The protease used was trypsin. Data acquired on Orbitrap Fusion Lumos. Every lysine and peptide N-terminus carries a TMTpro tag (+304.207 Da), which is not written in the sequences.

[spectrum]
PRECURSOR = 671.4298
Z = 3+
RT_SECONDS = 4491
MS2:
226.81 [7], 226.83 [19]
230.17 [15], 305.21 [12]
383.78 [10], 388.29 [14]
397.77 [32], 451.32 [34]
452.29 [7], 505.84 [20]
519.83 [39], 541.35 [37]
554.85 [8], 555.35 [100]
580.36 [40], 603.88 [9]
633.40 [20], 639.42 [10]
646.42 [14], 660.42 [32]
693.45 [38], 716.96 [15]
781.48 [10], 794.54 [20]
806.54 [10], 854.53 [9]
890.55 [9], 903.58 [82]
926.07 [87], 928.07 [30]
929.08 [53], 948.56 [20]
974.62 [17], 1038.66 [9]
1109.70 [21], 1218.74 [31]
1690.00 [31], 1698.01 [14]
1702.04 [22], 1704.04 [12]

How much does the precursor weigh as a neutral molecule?
It is 2011.268 Da, since (m/z − 1.00728) × 3 gives that value.

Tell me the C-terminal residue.
Lysine, symbol K.

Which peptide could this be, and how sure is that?
GKPFAPLLEK
Confidence in the match: 99%
Could also be: none in contention

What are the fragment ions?
451.32	y1
580.36	y2
693.45	y3
806.54	y4
903.58	y5
452.29	y5^2+
974.62	y6
1218.74	y8
794.54	b2
397.77	b2^2+
1038.66	b4
519.83	b4^2+
1109.70	b5
555.35	b5^2+
603.88	b6^2+
660.42	b7^2+
716.96	b8^2+
781.48	b9^2+
305.21	intact tag

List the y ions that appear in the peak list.
y1, y2, y3, y4, y5, y6 and y8.

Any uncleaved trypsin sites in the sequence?
The peptide contains none.

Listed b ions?
b2, b4, b5, b6, b7, b8 and b9.

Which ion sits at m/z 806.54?
The ion at m/z 806.54 is y4, corresponding to the last 4 residues (LLEK), charge 1+.